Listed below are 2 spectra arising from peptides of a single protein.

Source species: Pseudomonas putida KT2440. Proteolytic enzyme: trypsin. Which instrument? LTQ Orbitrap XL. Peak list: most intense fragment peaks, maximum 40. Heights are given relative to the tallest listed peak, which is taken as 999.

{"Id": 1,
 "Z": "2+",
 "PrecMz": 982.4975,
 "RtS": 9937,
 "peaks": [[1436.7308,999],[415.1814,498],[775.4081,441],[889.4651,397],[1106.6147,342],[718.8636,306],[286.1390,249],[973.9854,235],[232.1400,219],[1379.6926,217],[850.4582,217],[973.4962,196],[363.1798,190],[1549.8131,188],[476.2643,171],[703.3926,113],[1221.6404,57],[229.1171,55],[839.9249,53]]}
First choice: ADVELGGTDQKFNLLMGR
Confidence: 0.99
Matched peaks:
ion	m/z
internal VE	229.1171
y2	232.1400
b3	286.1390
y3	363.1798
b4	415.1814
y4	476.2643
y6	703.3926
y13++	718.8636
y14++	775.4081
y15++	839.9249
y7	850.4582
y16++	889.4651
prec-H2O++	973.4962
prec-NH3++	973.9854
y9	1106.6147
y10	1221.6404
y13	1436.7308
y14	1549.8131

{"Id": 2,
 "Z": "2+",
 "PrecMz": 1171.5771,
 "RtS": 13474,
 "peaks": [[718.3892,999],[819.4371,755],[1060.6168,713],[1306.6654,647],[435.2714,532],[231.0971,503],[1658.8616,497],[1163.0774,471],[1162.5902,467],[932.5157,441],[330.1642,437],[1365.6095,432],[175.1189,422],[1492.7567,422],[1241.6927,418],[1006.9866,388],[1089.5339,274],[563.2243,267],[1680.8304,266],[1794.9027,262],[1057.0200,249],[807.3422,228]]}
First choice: TEVAFNSTWMDKLTPADFIR
Confidence: 0.99
Matched peaks:
ion	m/z
y1	175.1189
b2	231.0971
b3	330.1642
y3	435.2714
y6	718.3892
y7	819.4371
y8	932.5157
y17++	1006.9866
y9	1060.6168
prec-H2O++	1162.5902
prec-NH3++	1163.0774
y11	1306.6654
y12	1492.7567
y14	1680.8304
y15	1794.9027

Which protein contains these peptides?
Tyrosine--tRNA ligase (tyrS, Q88QQ2).

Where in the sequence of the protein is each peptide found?
TEVAFNSTWMDKLTPADFIR (117-136), ADVELGGTDQKFNLLMGR (182-199).

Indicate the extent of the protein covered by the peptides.
That is 38 of 399 residues, so 10%.